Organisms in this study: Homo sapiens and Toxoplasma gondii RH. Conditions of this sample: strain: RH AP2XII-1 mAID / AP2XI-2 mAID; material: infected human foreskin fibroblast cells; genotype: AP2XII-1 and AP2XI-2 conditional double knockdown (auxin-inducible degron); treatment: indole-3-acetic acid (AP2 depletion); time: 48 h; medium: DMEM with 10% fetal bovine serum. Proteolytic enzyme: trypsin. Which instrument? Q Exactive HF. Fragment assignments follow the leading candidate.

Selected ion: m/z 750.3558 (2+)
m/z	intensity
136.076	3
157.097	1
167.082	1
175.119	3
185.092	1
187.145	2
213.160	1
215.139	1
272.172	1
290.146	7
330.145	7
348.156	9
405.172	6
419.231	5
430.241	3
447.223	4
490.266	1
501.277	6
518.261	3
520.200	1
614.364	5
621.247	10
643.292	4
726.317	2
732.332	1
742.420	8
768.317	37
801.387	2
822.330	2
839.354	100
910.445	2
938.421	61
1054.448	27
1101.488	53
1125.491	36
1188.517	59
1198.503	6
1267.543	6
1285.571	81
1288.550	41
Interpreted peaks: y1 175.119, y2 290.146, y3 405.172, y4 520.200, y5 621.247, y6 768.317, y7 839.354, y8 938.421, y9 1101.488, y10 1188.517, y11 1285.571, y11^2 643.292, b2 215.139, y7-NH3 822.330, a2 187.145, int PS-CO 157.097, int PS-H2O 167.082, int PS 185.092, int PSY-H2O 330.145, int PSY 348.156, int VAFT 419.231, int PSYV 447.223, int PSYVA 518.261, Imm-Y 136.076
Potential peptides:
1. ITPSYVAFTDDDR [99%]
Chemical formula: C66H98N16O24
Calculated monoisotopic mass: 1498.6940 Da
Precursor mass error: +2.0 ppm
Explained intensity: 76%
Bond coverage: 11 of 12
Source protein: Chaperonin protein BiP (BN1205_095730, A0A0F7V8D8)
Residues: 72-84
Species: Toxoplasma gondii